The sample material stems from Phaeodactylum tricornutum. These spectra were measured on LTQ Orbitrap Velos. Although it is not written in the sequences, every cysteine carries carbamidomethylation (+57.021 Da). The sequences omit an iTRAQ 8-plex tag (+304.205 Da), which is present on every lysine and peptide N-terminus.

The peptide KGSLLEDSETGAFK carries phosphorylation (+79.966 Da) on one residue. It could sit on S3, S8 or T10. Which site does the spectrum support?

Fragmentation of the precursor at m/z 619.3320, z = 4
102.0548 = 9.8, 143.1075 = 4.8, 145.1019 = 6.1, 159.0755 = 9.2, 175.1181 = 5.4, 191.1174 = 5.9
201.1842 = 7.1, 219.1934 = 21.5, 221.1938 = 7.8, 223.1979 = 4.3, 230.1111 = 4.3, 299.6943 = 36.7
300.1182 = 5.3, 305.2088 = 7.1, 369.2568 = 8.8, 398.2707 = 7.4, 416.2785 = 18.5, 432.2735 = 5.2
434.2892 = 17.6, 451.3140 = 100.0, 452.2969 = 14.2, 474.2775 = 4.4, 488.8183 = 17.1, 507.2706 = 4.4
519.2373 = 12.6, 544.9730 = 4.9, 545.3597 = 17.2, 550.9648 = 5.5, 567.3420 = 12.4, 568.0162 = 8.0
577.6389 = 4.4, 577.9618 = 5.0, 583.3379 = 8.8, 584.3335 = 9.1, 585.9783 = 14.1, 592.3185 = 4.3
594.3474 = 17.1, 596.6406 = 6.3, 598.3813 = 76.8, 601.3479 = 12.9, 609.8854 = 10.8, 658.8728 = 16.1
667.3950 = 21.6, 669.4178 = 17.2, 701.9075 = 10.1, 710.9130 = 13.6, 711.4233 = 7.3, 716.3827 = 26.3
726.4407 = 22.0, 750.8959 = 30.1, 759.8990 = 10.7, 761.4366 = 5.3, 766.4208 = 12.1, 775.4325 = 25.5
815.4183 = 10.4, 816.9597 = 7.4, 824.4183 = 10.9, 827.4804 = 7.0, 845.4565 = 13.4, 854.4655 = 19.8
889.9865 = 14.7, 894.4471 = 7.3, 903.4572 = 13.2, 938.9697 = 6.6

KGS[+79.9663]LLEDSETGAFK, with S3 as the site. Supporting ion data: b5++ at 594.3474, b6++ at 658.8728 and b7++ at 716.3827. Fit: S3, not S8. The site that agrees with b5++ at 594.3474, b6++ at 658.8728 and b7++ at 716.3827 is S3 and not T10.

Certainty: 0.99
Labelled peaks: 451.3140 -> y1 | 598.3813 -> y2 | 299.6943 -> y2++ | 750.8959 -> b8-H2O++ | 716.3827 -> b7++ | 775.4325 -> b9-H3PO4++ | 726.4407 -> y4 | 667.3950 -> b7-H3PO4++ | 854.4655 -> b11-H3PO4++ | 434.2892 -> y1-NH3 | 545.3597 -> b5-H3PO4++ | 669.4178 -> y3 | 594.3474 -> b5++ | 488.8183 -> b4-H3PO4++ | 658.8728 -> b6++ | 889.9865 -> b12-H3PO4++ | 710.9130 -> b8-H3PO4++ | 903.4572 -> b11++ | 824.4183 -> b9++ | 609.8854 -> b6-H3PO4++ | 759.8990 -> b8++ | 815.4183 -> b9-H2O++ | 102.0548 -> imm E | 159.0755 -> int(TG) | 369.2568 -> b1++ | 894.4471 -> b11-H2O++ | 711.4233 -> b8-H3PO4++ 13C | 305.2088 -> cleaved tag | 827.4804 -> y5 | 938.9697 -> b12++ | 432.2735 -> b3-H3PO4++ | 230.1111 -> int(TGA)